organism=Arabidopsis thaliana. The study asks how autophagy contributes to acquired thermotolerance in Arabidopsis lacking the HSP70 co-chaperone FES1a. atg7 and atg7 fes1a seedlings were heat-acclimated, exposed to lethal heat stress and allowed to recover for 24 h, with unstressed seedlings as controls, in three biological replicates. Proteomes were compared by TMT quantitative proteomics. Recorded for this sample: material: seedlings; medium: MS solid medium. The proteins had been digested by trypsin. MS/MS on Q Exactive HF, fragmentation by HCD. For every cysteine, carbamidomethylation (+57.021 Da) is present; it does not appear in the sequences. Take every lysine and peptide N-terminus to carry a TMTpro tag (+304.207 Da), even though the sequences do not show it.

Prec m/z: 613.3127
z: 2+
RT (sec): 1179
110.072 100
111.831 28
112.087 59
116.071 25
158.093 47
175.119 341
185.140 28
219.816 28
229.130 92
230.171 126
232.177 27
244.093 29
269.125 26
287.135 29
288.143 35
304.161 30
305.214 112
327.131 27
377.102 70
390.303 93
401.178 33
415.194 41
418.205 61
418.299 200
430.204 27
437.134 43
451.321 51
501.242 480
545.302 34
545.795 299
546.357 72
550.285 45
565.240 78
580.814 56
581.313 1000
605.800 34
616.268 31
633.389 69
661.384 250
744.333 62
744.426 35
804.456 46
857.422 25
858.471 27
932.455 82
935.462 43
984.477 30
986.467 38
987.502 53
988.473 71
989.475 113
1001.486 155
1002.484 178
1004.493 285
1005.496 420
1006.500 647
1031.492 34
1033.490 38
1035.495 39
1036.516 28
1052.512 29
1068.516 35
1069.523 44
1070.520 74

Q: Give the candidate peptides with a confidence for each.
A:
#1 IQDM[+15.9949]NER (confidence 0.99)

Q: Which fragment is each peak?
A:
112.09 imm R-NH3
158.09 y1-NH3
175.12 y1
287.14 y2-NH3
304.16 y2
305.21 tag ion
390.30 a1
401.18 y3-NH3
418.21 y3
418.30 b1
501.24 y4-CH4SO
546.36 b2
565.24 y4
581.31 prec-CH4SO^2
616.27 y5-CH4SO
633.39 a3
661.38 b3
744.33 y6-CH4SO
744.43 b4-CH4SO
987.50 b6-CH4SO
1033.49 b6-H2O

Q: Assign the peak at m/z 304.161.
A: m/z 304.161 corresponds to y2, i.e. the last 2 residues (ER), charge 1+.

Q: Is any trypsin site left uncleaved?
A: There are none.